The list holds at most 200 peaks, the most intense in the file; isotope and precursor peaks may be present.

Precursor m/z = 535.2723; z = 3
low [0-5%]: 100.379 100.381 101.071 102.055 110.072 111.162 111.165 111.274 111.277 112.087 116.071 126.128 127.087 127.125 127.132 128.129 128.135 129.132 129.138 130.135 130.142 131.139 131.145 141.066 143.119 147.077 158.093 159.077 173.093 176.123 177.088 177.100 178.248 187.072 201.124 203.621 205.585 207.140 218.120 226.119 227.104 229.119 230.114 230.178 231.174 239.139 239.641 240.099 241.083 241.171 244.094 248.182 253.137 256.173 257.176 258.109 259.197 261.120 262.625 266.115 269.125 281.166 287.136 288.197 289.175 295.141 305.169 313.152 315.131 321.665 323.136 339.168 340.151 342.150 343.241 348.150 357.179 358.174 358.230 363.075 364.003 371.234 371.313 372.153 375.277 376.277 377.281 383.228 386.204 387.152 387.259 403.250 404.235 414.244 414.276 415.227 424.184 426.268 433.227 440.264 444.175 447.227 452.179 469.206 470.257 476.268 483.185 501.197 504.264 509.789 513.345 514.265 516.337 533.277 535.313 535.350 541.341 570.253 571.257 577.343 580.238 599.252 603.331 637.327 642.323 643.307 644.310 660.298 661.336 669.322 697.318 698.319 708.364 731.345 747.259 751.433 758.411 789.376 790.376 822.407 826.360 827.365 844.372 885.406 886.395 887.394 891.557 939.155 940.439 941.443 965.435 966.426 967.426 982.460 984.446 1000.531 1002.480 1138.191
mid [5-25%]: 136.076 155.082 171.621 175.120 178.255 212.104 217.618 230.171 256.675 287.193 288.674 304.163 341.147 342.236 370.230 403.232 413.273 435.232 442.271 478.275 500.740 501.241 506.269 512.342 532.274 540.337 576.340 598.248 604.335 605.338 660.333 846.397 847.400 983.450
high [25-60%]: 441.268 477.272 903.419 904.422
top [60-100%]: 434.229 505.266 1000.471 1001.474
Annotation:
y1: 175.120
y2: 304.163
y3: 403.232
y4: 532.274
y5: 660.333
y6: 789.376
y7: 846.397
y8: 903.419
y9: 1000.471
y9^2+: 500.740
b1: 287.193
b2: 434.229
b3: 505.266
b4: 604.335
b6: 758.411
y1-NH3: 158.093
y2-NH3: 287.136
y3-NH3: 386.204
y4-H2O: 514.265
y5-H2O: 642.323
y5-NH3: 643.307
y5-H2O^2+: 321.665
y8-H2O: 885.406
y8-NH3: 886.395
y9-H2O: 982.460
y9-NH3: 983.450
b2-CH4SO: 370.230
b3-CH4SO: 441.268
b4-CH4SO: 540.337
b7-CH4SO: 751.433
a1: 259.197
a3: 477.272
a4: 576.340
internal PG-CO: 127.087
internal PG: 155.082
internal GE-CO: 159.077
internal GE: 187.072
internal EV-CO: 201.124
internal PGG: 212.104
internal EV: 229.119
internal EQ-CO: 230.114
internal EQ-H2O: 240.099
internal GGE: 244.094
internal EQ: 258.109
internal GEQ: 315.131
internal QEV-H2O: 339.168
internal PGGE: 341.147
internal QEV: 357.179
internal GGEQ: 372.153
internal EQE: 387.152
internal GEQE: 444.175
internal PGGEQ: 469.206
internal PGGEQE: 598.248
imm Q: 101.071
imm E: 102.055
imm R-NH3: 112.087
tag ion: 230.171
reporter ion: 126.128
reporter ion: 127.125
reporter ion: 127.132
reporter ion: 128.129
reporter ion: 128.135
reporter ion: 129.132
reporter ion: 129.138
reporter ion: 130.135
reporter ion: 130.142
reporter ion: 131.139
reporter ion: 131.145
y1 13C: 176.123
tag ion 13C: 231.174
b1 13C: 288.197
y2 13C: 305.169
internal PGGE 13C: 342.150
b2-CH4SO 13C: 371.234
y3 13C: 404.235
b2 13C: 435.232
b3-CH4SO 13C: 442.271
a3 13C: 478.275
y9^2+ 13C: 501.241
b3 13C: 506.269
y4 13C: 533.277
b4-CH4SO 13C: 541.341
a4 13C: 577.343
internal PGGEQE 13C: 599.252
b4 13C: 605.338
y5-NH3 13C: 644.310
y5 13C: 661.336
y6 13C: 790.376
y7 13C: 847.400
y8-NH3 13C: 887.394
y8 13C: 904.422
y9-NH3 13C: 984.446
y9 13C: 1001.474
y9 13C2: 1002.480
Potential peptides:
1. (+229.16)-GM(+15.99)AVPGGEQEVER | secure
Modifications: a TMT 6/10/11-plex tag on the N-terminus and oxidation on M2
Calculated monoisotopic mass: 1602.7875 Da
Matched intensity: 79%
Bond coverage: 12 of 12
Protein's organism: Desulfitobacterium hafniense
Observed mass: 1602.795 Da
Stretches of unproven order: none

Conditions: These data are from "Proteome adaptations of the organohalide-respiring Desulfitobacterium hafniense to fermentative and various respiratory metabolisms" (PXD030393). Sample origin: Desulfitobacterium hafniense DCB-2. The sample: strain: DCB-2; material: cells; extract: OFF-Gel peptide fraction; fraction: 01. The protein sample was treated with trypsin for digestion. Mass spectrometer: Orbitrap Fusion Lumos. Fragmentation method: HCD.